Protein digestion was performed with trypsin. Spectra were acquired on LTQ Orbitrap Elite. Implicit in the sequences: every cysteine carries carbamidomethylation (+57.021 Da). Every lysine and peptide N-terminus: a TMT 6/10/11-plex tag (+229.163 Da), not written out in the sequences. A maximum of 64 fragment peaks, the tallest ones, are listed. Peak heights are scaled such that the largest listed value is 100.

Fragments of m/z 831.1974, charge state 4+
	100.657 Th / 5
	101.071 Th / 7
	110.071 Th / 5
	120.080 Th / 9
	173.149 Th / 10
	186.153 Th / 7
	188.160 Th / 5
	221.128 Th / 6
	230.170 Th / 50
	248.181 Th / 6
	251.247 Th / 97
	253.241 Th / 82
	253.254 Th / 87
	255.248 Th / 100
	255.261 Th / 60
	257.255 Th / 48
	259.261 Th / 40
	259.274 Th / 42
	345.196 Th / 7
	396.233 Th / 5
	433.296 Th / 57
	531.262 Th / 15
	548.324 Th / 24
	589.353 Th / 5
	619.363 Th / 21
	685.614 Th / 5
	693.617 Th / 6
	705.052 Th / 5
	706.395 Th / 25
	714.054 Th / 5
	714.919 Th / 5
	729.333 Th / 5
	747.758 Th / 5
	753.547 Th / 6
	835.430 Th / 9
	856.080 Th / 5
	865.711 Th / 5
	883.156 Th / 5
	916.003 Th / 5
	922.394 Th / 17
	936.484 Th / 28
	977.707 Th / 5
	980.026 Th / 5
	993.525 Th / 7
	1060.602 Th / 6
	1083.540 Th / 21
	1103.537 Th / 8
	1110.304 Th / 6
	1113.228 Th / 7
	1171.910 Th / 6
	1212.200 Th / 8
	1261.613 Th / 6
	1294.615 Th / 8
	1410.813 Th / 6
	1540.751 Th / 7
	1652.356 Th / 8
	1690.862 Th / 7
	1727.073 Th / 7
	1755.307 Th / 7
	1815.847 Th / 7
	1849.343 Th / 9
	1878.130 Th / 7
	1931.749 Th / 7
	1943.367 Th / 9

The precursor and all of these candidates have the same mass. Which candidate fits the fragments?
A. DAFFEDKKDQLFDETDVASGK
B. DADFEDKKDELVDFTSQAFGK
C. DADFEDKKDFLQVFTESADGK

Answer: C

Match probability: 99%
Ions assigned: y2 = 433.296; y3 = 548.324; y4 = 619.363; y5 = 706.395; y6 = 835.430; y7 = 936.484; y8 = 1083.540; b1 = 345.196; b3 = 531.262; b6 = 922.394; b12 3+ = 714.054; immonium Q = 101.071; immonium F = 120.080; intact tag = 230.170